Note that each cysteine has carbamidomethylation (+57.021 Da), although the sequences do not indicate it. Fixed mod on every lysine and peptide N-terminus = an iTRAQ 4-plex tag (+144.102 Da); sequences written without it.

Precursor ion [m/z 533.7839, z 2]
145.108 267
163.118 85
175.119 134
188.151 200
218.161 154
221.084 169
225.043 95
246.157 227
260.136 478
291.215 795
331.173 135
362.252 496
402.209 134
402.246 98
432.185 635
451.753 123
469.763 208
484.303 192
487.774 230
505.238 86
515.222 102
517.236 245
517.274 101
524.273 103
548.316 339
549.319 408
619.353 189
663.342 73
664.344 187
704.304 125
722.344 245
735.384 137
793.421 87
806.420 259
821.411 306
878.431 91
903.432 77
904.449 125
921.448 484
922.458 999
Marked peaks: 175.119 y1 | 722.344 y8 | 821.411 y9 | 246.157 b1 | 402.246 b3 | 218.161 a1 | 145.108 whole tag
Likeliest peptide: TVGSSGTTGR, medium, 70%
Measured neutral mass: 1065.553 Da

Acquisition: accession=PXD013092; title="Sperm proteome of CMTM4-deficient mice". Sampled organism(s): Mus musculus. Proteins were digested with trypsin. Instrument: Q Exactive.